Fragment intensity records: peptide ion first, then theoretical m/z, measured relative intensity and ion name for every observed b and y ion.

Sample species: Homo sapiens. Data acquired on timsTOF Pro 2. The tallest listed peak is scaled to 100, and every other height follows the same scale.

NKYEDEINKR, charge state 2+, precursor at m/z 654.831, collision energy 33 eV
243.145	66	b2+
406.208	100	b3+
417.257	31	y3+
530.341	66	y4+
535.251	35	b4+
650.278	53	b5+
659.383	49	y5+
774.410	58	y6+
892.405	45	b7+
903.453	55	y7+
1066.516	18	y8+
1134.543	28	b9+

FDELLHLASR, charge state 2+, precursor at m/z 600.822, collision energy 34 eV
333.188	44	y3+
392.145	100	b3+
583.331	40	y5+
696.415	32	y6+
1053.569	57	y9+

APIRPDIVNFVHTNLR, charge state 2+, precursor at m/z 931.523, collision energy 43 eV
650.362	78	b6+
1099.601	100	y9+
1212.685	34	y10+
1222.694	12	b11+
1424.765	30	y12+

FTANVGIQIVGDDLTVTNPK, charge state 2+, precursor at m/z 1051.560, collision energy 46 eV
459.256	45	y4+
533.272	40	b5+
558.325	52	y5+
590.293	68	b6+
659.372	37	y6+
703.377	100	b7+
831.436	54	b8+
944.520	37	b9+
1002.510	57	y9+
1043.588	36	b10+
1059.532	21	y10+
1100.610	56	b11+
1158.600	41	y11+
1215.637	46	b12+
1271.684	39	y12+
1330.664	47	b13+
1399.743	58	y13+
1512.827	35	y14+

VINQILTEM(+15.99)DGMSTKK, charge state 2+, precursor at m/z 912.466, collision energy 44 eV
455.261	59	b4+
568.345	60	b5+
681.429	39	b6+
766.376	55	y7+
911.520	100	b8+
913.412	25	y8+
1042.454	58	y9+
1143.502	25	y10+
1256.586	43	y11+
1369.670	47	y12+

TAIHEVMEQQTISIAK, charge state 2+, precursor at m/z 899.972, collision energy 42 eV
218.150	69	y2+
286.176	27	b3+
552.278	46	b5+
632.398	42	y6+
651.346	83	b6+
782.387	53	b7+
888.515	35	y8+
911.429	42	b8+
1017.557	22	y9+
1148.598	54	y10+
1167.546	20	b10+
1247.666	52	y11+
1268.594	100	b11+
1376.709	37	y12+

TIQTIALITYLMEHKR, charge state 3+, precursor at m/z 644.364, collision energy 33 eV
343.198	66	b3+
440.273	50	y3+
444.245	56	b4+
569.315	23	y4+
687.882	70	y11++
700.356	38	y5+
741.451	34	b7+
744.424	44	y12++
794.948	41	y13++
813.440	34	y6+
858.977	56	y14++
915.519	46	y15++
976.503	29	y7+
1077.551	100	y8+
1190.635	61	y9+